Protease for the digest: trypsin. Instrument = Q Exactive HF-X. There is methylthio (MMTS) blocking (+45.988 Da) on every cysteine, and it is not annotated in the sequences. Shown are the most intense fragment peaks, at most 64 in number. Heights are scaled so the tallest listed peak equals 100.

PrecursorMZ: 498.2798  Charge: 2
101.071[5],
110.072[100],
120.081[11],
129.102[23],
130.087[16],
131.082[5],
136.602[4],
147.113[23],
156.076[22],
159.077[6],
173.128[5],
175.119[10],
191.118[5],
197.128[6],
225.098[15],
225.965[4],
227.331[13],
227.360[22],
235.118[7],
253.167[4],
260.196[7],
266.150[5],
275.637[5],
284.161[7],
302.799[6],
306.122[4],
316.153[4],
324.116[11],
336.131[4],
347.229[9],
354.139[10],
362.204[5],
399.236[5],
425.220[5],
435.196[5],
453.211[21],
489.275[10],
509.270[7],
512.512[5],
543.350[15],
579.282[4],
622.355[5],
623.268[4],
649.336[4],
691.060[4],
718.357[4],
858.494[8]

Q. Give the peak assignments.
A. Imm-H 110.072, y1-H2O 129.102, y1-NH3 130.087, y1 147.113, int(VP) 197.128, b2 225.098, y2 260.196, int(PVS-H2O) 266.150, b5++ 275.637, int(PVS) 284.161, int(SEV) 316.153, b3-H2O 336.131, y3 347.229, b3 354.139, b8++ 425.220, b4-H2O 435.196, b4 453.211, precursor-H2O++ 489.275, y5 543.350, b6 649.336, b7-H2O 718.357, y8 858.494

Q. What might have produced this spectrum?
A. {"HSEVPVSLK": 0.99}

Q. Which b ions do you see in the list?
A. b2, b3, b4, b5, b6 and b8.

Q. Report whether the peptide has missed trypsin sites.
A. No, none.

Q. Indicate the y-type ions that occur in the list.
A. y1, y2, y3, y5 and y8.